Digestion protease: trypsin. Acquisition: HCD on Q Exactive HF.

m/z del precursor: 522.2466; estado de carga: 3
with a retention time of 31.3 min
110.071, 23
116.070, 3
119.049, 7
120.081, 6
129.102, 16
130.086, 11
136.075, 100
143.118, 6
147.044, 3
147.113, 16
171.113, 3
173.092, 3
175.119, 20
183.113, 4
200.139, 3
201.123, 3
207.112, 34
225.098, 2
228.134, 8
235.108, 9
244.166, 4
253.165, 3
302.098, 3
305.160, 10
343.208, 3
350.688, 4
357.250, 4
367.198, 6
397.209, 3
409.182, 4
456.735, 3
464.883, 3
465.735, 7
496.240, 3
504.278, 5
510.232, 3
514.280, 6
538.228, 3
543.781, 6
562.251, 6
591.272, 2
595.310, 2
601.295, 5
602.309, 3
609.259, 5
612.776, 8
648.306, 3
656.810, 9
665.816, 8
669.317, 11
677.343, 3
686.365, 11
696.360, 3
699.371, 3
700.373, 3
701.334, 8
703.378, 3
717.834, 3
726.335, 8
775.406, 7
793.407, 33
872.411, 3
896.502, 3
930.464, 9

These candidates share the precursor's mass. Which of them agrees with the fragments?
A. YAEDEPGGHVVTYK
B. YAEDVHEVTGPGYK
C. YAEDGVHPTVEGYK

YAEDGVHPTVEGYK, labeled C. In terms of matched b and y ions, the counts are 6 for A, 7 for B and 14 for C.

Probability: 0.99
Ion assignments:
110.07: imm(H)
129.10: y1-H2O
130.09: y1-NH3
136.08: imm(Y)
147.11: y1
183.11: internal TV-H2O
201.12: internal TV
207.11: a2
235.11: b2
302.10: internal EDG
367.20: y3
397.21: y7²⁺
409.18: internal DGVH
456.74: y8-H2O²⁺
465.74: y8²⁺
496.24: y4
543.78: y10²⁺
595.31: y5
601.30: y11²⁺
656.81: y12-H2O²⁺
665.82: y12²⁺
696.36: y6
701.33: y13²⁺
775.41: y7-H2O
793.41: y7
930.46: y8